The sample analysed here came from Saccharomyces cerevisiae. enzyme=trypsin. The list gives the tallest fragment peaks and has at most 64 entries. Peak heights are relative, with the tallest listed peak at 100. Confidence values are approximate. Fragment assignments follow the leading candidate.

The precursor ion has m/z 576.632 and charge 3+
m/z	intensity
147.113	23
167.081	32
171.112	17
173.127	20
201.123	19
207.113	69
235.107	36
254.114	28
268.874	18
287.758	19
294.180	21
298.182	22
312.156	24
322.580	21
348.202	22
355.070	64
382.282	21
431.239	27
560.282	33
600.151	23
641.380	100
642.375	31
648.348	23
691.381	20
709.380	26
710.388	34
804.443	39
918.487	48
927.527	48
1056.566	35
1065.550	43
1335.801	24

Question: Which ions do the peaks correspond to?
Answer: y1 at 147.113, y2 at 294.180, b3-18 at 312.156, internal PLH at 348.202, y3 at 431.239, y5 at 641.380, y6 at 804.443, y7 at 918.487, y8 at 1065.550

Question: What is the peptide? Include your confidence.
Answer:
* ESLVSFFNYPLHFK, near certain, 99%

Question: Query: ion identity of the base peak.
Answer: The ion observed at m/z 641.380 is y5. It represents the last 5 residues (PLHFK), charge 1+.

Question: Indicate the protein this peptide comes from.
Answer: GTPase-activating protein BEM2/IPL2 (BEM2, P39960), residues 1414 to 1427.